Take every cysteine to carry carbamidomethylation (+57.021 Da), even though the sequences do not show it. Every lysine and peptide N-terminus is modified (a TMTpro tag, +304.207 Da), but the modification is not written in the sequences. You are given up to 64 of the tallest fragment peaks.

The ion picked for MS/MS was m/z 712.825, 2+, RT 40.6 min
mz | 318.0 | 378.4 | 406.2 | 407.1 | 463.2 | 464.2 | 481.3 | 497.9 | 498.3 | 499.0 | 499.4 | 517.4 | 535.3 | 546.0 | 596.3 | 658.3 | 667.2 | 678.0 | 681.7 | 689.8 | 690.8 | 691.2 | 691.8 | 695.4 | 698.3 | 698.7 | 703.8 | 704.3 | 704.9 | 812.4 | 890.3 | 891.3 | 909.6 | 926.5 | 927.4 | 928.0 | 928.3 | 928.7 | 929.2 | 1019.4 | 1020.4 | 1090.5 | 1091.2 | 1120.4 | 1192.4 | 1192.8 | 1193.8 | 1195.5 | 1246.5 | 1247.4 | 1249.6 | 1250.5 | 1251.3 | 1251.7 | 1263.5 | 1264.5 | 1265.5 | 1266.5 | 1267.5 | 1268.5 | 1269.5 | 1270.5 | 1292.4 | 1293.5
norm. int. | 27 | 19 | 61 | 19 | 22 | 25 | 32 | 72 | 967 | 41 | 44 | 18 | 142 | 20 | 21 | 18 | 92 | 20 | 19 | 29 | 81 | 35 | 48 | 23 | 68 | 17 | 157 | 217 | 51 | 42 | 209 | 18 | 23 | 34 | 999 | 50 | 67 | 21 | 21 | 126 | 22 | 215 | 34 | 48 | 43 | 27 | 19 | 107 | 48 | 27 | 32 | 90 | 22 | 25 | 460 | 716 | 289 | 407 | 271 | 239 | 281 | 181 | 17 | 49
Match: TEYNDYCR (0.99)
Modifications: only the fixed ones | Molecular formula: C54[13C]7H90N14[15N]2O21S | Monoisotopic mass: 1423.6363 Da | Order not shown by the fragments: none
Assignments: b5 (927.4) | y3 (498.3) | b6 (1090.5) | y6 (890.3) | parent-H2O^2+ (703.8) | b2 (535.3) | y7 (1019.4) | b7 (1250.5) | b3 (698.3) | b1 (406.2) | b4 (812.4) | b7 M+1 (1251.3) | y7 M+1 (1020.4) | b1 M+1 (407.1) | y6 M+1 (891.3)

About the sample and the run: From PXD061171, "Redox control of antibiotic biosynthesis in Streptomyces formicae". Biological source: Streptomyces formicae. Sample conditions: material: whole-cell biomass; medium: SFM agar; time: 5 days growth. The peptides result from digestion with trypsin. The fragmentation method was CID, and the measurements were made on Orbitrap Eclipse. The fragment scans are low resolution (about ±0.5 m/z).